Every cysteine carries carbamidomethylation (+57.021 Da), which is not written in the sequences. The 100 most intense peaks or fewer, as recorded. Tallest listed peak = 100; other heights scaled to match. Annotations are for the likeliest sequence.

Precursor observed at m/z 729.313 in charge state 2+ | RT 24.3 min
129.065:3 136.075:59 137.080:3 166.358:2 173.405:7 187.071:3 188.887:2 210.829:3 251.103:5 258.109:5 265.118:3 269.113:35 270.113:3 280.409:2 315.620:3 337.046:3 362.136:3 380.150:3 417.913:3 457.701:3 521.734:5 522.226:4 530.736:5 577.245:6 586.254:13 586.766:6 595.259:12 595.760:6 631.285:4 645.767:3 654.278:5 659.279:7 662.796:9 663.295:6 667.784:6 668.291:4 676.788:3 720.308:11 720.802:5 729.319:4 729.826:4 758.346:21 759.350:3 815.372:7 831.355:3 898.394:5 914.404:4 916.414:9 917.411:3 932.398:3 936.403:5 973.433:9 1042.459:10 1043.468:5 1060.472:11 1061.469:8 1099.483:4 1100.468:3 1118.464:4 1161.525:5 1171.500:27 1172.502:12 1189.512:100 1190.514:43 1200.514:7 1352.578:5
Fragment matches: b2 = 129.07 | immonium Y = 136.08 | immonium Y 13C = 137.08 | internal GE = 187.07 | y2-H2O = 251.10 | b3 = 258.11 | internal TY = 265.12 | y2 = 269.11 | y3-H2O = 380.15 | b11-H2O^2 = 521.73 | b5 = 522.23 | b11^2 = 530.74 | b12-H2O^2 = 586.25 | b12^2 = 595.26 | b12^2 13C = 595.76 | a6 = 631.29 | b6 = 659.28 | b13-H2O^2 = 667.78 | b13-H2O^2 13C = 668.29 | b13^2 = 676.79 | prec-H2O^2 = 720.31 | b7 = 758.35 | b7 13C = 759.35 | b8 = 815.37 | b9-H2O = 898.39 | b9 = 916.41 | b9 13C = 917.41 | y9 = 936.40 | b10 = 973.43 | b11-H2O = 1042.46 | b11-H2O 13C = 1043.47 | b11 = 1060.47 | b11 13C = 1061.47 | y10 = 1099.48 | a12 = 1161.53 | b12-H2O = 1171.50 | b12-H2O 13C = 1172.50 | b12 = 1189.51 | b12 13C = 1190.51 | y11 = 1200.51 | b13 = 1352.58
Assignment: AGETYHVGTGSEYS
Reliability: firm, 99%
Alternative assignments: none
Mods: none | Molecular formula: C62H88N16O25 | Bonds covered: 12 of 13 | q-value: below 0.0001 | Protein: dTDP-glucose 4,6-dehydratase (rffG1, A0A0D8FY04) | Observed mass: 1456.611 Da | Specificity: one end was not made by the enzyme | Residues the ladder does not order: A1-G2

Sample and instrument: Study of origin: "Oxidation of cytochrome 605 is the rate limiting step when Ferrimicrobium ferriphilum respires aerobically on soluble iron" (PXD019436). The biological material was derived from Ferrimicrobium acidiphilum DSM 19497. Recorded for this sample: strain: DSM 19497; material: cells. Cleaved with trypsin. The mass spectrometer used was Orbitrap Fusion, with HCD as the fragmentation method.